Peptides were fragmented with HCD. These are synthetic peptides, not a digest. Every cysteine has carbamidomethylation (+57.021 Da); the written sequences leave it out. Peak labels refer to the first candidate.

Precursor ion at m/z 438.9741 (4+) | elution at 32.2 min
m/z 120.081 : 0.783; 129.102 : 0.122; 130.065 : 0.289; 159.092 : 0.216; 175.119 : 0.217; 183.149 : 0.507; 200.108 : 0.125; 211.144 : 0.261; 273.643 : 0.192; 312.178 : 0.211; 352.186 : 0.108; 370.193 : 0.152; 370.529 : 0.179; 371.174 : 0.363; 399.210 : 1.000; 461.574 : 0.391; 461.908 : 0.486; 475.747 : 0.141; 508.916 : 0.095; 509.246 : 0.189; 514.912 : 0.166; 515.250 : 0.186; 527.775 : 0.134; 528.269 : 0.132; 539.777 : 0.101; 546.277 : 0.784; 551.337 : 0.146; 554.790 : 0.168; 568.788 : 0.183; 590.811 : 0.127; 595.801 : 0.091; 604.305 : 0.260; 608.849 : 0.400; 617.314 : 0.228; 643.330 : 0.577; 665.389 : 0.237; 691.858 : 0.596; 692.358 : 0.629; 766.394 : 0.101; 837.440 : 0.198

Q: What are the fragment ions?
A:
mz,ion
175.119,y1+ +R
312.178,y2+ +H
399.210,y3+ +S
200.108,y3++
546.277,y4+ +F
273.643,y4++
617.314,y5+ +A
643.330,y11++
691.858,y12++ +P
461.574,y12+++
514.912,y13+++ +C
211.144,b2+ +PL
371.174,b3+ +C
475.747,b9++
568.788,b10++ +W
604.305,b11++ +A
528.269,y4-H2O+
183.149,a2+
120.081,imm(F)
159.092,imm(W)
461.908,y12+++ M+1
515.250,y13+++ M+1
692.358,y12++ M+1

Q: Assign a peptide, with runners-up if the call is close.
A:
#1 PLCPPARASWAFSHR (prob. 0.99)

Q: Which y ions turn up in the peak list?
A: y1, y2, y3, y4, y5, y11, y12 and y13.